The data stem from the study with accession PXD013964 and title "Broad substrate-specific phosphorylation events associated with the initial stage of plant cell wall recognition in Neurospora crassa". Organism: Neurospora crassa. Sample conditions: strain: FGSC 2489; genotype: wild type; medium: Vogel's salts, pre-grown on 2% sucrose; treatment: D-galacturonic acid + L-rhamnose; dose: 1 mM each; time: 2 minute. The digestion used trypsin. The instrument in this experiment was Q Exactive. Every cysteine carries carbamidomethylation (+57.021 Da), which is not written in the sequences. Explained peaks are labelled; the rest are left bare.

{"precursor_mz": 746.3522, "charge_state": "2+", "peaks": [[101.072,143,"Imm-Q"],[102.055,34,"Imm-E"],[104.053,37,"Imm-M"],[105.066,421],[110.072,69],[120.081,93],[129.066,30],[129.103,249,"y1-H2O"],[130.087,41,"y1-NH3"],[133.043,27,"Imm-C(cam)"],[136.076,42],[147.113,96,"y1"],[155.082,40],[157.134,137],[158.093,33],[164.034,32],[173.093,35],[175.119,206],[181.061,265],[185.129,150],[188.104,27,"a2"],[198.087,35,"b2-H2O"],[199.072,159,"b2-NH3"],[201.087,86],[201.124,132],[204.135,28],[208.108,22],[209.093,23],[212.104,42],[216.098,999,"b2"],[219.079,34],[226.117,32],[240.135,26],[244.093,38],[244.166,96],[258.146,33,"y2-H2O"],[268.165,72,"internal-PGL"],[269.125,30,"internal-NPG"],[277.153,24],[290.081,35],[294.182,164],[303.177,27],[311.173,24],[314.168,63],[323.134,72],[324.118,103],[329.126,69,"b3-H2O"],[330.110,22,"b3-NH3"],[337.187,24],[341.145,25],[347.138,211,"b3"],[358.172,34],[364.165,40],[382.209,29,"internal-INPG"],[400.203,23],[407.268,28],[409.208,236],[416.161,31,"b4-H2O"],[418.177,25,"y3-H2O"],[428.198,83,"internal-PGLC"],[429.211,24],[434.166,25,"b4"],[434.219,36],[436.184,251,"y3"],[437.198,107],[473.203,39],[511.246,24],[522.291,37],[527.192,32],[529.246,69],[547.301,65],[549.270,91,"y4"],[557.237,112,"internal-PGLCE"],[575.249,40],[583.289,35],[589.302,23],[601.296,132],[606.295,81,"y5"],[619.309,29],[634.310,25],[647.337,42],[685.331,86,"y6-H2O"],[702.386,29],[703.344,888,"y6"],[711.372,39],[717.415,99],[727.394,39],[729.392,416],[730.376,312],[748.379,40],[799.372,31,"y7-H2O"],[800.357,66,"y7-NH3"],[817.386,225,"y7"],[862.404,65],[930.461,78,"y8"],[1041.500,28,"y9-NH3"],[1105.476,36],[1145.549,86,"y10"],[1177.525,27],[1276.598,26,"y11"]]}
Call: SQMSQINPGLCEK, 99%
Modified residues: only the fixed ones
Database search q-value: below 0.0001
Protein: 6-phosphofructo-2-kinase/fructose-2, 6-bisphosphatase (NCU01178, V5IMV9)
Organism: Neurospora crassa
Order not fixed by the main ion series: S1-Q2, C11-E12